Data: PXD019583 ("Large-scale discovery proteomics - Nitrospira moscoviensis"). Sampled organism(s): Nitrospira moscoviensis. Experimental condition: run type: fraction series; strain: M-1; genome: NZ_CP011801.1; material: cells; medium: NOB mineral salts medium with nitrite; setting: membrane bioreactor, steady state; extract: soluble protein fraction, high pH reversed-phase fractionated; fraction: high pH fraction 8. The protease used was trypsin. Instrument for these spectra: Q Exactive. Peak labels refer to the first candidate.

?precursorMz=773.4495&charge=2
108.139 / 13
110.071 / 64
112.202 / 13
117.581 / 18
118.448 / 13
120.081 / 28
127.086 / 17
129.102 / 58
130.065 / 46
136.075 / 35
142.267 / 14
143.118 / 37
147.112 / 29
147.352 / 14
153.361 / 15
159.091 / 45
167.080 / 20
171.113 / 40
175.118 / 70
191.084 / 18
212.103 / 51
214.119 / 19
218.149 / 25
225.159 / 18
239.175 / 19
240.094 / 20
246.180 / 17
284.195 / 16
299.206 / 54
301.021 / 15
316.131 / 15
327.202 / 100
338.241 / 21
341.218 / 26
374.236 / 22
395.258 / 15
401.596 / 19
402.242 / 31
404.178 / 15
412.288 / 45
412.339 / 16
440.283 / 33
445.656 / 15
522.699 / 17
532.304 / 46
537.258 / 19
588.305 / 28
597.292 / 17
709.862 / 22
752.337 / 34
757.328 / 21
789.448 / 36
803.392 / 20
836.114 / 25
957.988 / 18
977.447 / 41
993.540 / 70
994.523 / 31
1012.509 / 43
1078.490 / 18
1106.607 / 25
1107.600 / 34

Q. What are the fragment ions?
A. {"120.081": "immonium F", "129.102": "y1-H2O", "143.118": "a2", "147.112": "y1", "171.113": "b2", "214.119": "int GVG", "218.149": "y2", "284.195": "int GII", "299.206": "y3-H2O", "327.202": "b4", "341.218": "int GIIG", "374.236": "y4", "412.288": "a5", "440.283": "b5", "532.304": "y6", "789.448": "y9", "993.540": "y11", "1106.607": "y12"}

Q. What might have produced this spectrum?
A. IGVGIIGFGTVGTGVAK (confident)